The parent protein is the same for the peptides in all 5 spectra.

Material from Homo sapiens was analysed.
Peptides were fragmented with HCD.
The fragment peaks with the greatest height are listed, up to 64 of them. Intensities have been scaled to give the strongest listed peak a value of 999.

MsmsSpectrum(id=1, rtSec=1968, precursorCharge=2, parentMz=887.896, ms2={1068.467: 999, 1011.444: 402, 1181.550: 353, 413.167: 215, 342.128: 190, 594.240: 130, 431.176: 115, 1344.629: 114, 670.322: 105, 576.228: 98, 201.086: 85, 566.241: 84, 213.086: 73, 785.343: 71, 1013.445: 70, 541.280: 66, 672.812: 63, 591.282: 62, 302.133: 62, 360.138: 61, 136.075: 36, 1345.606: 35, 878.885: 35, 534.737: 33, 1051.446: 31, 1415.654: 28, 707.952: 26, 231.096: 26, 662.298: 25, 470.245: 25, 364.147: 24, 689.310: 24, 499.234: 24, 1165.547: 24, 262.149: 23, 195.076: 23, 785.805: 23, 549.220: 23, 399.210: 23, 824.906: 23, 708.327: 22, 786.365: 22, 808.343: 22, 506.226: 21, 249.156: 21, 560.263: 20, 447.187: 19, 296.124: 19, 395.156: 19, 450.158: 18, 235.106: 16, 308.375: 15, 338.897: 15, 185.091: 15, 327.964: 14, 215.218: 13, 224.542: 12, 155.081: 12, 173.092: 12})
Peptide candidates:
#1 ETEAYLGPEDEAAHSR (confidence 99%)
Annotated peaks:
262.149 → y2
399.210 → y3
470.245 → y4
541.280 → y5
670.322 → y6
785.343 → y7
1011.444 → y9
506.226 → y9++
1068.467 → y10
534.737 → y10++
1181.550 → y11
591.282 → y11++
1344.629 → y12
672.812 → y12++
1415.654 → y13
708.327 → y13++
231.096 → b2
360.138 → b3
431.176 → b4
594.240 → b5
1051.446 → y10-NH3
213.086 → b2-H2O
342.128 → b3-H2O
413.167 → b4-H2O
576.228 → b5-H2O
689.310 → b6-H2O
566.241 → a5
878.885 → prec-H2O++
155.081 → int GP
173.092 → int EA-CO
201.086 → int EA
235.106 → int AY
302.133 → int TEA
364.147 → int EAY
136.075 → imm Y

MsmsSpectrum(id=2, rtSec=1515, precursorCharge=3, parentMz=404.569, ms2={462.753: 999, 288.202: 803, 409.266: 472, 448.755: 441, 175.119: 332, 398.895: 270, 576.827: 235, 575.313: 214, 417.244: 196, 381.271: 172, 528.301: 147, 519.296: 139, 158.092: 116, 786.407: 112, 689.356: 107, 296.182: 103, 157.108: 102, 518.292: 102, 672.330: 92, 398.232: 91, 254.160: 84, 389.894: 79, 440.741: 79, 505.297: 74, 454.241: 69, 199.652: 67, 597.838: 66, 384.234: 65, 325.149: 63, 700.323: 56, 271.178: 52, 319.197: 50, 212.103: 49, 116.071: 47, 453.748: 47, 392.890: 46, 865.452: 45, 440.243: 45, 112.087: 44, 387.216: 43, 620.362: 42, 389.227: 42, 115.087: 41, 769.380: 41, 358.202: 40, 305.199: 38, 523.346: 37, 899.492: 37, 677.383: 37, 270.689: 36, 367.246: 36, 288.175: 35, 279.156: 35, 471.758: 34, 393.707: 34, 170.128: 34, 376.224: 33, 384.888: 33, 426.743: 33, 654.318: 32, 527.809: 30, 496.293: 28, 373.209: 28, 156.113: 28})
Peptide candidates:
#1 RRLPNGTELR (confidence 99%)
Annotated peaks:
175.119 → y1
288.202 → y2
417.244 → y3
518.292 → y4
575.313 → y5
689.356 → y6
786.407 → y7
393.707 → y7++
899.492 → y8
528.301 → y9++
157.108 → b2++
523.346 → b4
319.197 → b5++
398.232 → b7++
462.753 → b8++
519.296 → b9++
158.092 → y1-NH3
271.178 → y2-NH3
279.156 → y5-H2O++
672.330 → y6-NH3
769.380 → y7-NH3
296.182 → b2-NH3
409.266 → b3-NH3
620.362 → b5-NH3
677.383 → b6-NH3
389.227 → b7-H2O++
453.748 → b8-H2O++
454.241 → b8-NH3++
398.895 → prec-NH3+++
212.103 → int PN
367.246 → int RLP
112.087 → imm R-NH3

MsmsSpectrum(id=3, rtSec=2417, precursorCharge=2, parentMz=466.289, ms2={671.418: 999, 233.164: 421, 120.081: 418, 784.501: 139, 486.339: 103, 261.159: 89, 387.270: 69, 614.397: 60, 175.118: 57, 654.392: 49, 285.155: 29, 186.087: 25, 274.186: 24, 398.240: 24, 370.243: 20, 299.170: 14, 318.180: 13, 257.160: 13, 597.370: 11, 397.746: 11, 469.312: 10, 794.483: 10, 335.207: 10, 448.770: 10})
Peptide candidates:
#1 FLGQVLVR (confidence 99%)
Annotated peaks:
175.118 → y1
274.186 → y2
387.270 → y3
486.339 → y4
614.397 → y5
671.418 → y6
784.501 → y7
261.159 → b2
318.180 → b3
257.160 → y2-NH3
370.243 → y3-NH3
469.312 → y4-NH3
597.370 → y5-NH3
654.392 → y6-NH3
233.164 → a2
186.087 → int GQ
285.155 → int GQV
299.170 → int LGQ
398.240 → int LGQV
120.081 → imm F

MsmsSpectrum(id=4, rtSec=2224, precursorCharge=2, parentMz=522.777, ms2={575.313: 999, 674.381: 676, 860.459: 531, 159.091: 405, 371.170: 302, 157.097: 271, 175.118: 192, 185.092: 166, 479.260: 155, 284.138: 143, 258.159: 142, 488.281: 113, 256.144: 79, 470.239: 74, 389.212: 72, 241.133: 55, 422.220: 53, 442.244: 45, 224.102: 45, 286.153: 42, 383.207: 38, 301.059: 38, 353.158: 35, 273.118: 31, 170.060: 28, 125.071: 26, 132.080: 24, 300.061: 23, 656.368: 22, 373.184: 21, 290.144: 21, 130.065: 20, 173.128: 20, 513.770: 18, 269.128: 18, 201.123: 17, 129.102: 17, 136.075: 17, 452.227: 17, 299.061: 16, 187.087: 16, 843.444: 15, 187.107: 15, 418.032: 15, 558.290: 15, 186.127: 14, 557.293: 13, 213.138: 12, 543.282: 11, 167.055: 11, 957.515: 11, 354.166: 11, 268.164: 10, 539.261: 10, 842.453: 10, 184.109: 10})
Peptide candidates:
#1 SPWVSVVDR (confidence 99%)
Annotated peaks:
175.118 → y1
290.144 → y2
389.212 → y3
488.281 → y4
575.313 → y5
674.381 → y6
860.459 → y7
957.515 → y8
479.260 → y8++
185.092 → b2
371.170 → b3
470.239 → b4
273.118 → y2-NH3
558.290 → y5-NH3
656.368 → y6-H2O
842.453 → y7-H2O
422.220 → y7-NH3++
353.158 → b3-H2O
452.227 → b4-H2O
539.261 → b5-H2O
157.097 → a2
442.244 → a4
513.770 → prec-H2O++
187.107 → int VS
256.144 → int PW-CO
258.159 → int WV-CO
284.138 → int PW
286.153 → int WV
373.184 → int WVS
383.207 → int PWV
159.091 → imm W

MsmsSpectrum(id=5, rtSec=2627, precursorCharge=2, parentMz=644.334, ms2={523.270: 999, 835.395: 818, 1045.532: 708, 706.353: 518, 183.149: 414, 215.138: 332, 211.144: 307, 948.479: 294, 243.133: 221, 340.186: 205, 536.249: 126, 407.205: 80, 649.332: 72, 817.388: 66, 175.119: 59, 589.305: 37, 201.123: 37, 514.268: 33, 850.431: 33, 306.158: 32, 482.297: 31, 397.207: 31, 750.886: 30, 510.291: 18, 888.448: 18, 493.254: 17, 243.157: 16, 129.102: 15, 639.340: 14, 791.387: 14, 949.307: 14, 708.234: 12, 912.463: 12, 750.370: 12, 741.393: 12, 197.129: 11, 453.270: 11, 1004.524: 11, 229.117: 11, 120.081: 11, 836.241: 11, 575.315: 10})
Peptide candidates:
#1 LEPLEGLETMR (confidence 99%)
Annotated peaks:
175.119 → y1
306.158 → y2
407.205 → y3
536.249 → y4
649.332 → y5
706.353 → y6
835.395 → y7
948.479 → y8
1045.532 → y9
523.270 → y9++
243.133 → b2
340.186 → b3
453.270 → b4
639.340 → b6
817.388 → y7-H2O
514.268 → y9-H2O++
215.138 → a2
183.149 → int PL-CO
211.144 → int PL
397.207 → int PLEG
510.291 → int PLEGL

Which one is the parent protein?
DNA-3-methyladenine glycosylase (MPG, P29372).

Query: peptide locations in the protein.
FLGQVLVR (102-109), RRLPNGTELR (109-118), ETEAYLGPEDEAAHSR (123-138), LEPLEGLETMR (184-194), SPWVSVVDR (282-290).

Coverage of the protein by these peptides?
53 out of 298 residues (18%).